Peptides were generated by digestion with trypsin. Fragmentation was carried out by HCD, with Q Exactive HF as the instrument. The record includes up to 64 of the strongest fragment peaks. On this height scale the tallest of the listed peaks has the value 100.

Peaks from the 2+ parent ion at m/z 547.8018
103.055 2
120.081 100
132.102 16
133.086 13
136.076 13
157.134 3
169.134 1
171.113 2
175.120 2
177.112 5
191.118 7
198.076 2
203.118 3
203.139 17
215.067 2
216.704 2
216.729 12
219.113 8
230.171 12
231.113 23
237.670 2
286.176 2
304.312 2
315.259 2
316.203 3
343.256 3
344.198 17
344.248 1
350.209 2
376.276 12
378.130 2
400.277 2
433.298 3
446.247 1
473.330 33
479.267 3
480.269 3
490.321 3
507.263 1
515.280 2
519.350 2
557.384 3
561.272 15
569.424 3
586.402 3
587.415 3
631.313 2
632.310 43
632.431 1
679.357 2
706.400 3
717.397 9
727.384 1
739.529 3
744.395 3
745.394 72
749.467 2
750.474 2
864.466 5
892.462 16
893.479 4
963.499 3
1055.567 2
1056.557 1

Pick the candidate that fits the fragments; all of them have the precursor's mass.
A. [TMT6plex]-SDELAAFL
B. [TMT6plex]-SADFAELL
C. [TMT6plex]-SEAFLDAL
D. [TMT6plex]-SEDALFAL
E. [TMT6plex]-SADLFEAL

D
Count the b and y ions that match: 5 for A, 2 for B, 5 for C, 9 for D and 4 for E.

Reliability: 99%
Ion assignments: 120.08 Imm-F, 132.10 y1, 191.12 internal FA-CO, 203.14 y2, 219.11 internal FA, 230.17 intact tag, 350.21 y3, 446.25 b2, 561.27 b3, 632.31 b4, 717.40 a5, 727.38 b5-H2O, 745.39 b5, 864.47 a6, 892.46 b6, 963.50 b7